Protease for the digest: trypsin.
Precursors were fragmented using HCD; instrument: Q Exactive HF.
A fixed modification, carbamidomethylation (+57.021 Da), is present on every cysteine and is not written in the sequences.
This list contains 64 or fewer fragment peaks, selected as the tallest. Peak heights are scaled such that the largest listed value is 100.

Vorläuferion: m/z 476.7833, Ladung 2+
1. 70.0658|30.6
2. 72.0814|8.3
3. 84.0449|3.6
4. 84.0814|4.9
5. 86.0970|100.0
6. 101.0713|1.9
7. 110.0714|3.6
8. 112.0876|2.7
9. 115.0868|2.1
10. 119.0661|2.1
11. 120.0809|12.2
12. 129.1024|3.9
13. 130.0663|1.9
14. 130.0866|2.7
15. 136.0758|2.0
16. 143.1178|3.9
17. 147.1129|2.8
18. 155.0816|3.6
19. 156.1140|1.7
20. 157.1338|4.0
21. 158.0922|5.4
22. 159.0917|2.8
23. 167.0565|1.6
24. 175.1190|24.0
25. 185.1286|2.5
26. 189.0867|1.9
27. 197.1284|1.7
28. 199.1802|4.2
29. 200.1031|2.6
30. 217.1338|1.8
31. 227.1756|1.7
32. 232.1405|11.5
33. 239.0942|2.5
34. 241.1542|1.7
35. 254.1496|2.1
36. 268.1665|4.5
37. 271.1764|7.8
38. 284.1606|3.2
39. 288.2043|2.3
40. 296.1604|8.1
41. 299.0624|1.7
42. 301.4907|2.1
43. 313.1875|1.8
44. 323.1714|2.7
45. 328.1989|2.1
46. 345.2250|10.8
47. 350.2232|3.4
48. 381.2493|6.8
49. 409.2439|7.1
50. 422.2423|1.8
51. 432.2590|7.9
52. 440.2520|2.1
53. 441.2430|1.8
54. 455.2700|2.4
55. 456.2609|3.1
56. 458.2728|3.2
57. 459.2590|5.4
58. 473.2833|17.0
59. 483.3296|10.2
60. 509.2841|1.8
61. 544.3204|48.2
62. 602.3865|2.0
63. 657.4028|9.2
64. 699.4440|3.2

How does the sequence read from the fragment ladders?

Precursor neutral mass is 951.552 Da (m/z 476.7833, charge state 2+).

Here is the y series, read from the C-terminus and starting from water plus a proton (19.018):
y1 175.1190: +156.1012 = R
y2 232.1405: +57.0215 = G
y3 345.2250: +113.0845 = L/I
y4 473.2833: +128.0583 = Q
y5 544.3204: +71.0371 = A
y6 657.4028: +113.0824 = L/I
From the end of the y ladder to the whole peptide (MH+): 295.16 = an unresolved gap

In the b series, reading runs from the N-terminus and begins at a proton (1.007):
b ion 296.1604: +295.1531 = an unresolved gap
b ion 409.2439: +113.0835 = L/I

These singly charged ions give only part of the sequence: (295.1531 Da)LAQLGR. L is written for L/I.

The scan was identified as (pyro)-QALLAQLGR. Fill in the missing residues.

(pyro)-QAL weighs 295.153, for the gap of 295.1531.
Calculated mass 951.550 Da; observed 951.552 Da.

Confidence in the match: firm
Fragment ions:
ion	m/z
y1+ +R	175.1190
y2+ +G	232.1405
y3+ +L	345.2250
y4+ +Q	473.2833
y5+ +A	544.3204
y6+ +L	657.4028
b3+ +(pyro)-QAL	296.1604
b4+ +L	409.2439
y1-NH3+	158.0922
y3-NH3+	328.1989
y4-H2O+	455.2700
y4-NH3+	456.2609
a1+	84.0449
a2+	155.0816
a3+	268.1665
a4+	381.2493
int(AL-CO)	157.1338
int(AL)	185.1286
int(LL-CO)	199.1802
int(AQ)	200.1031
int(LL)	227.1756
int(LAQ)	313.1875
L/I immonium	86.0970
Q immonium	101.0713
R-NH3 immonium	112.0876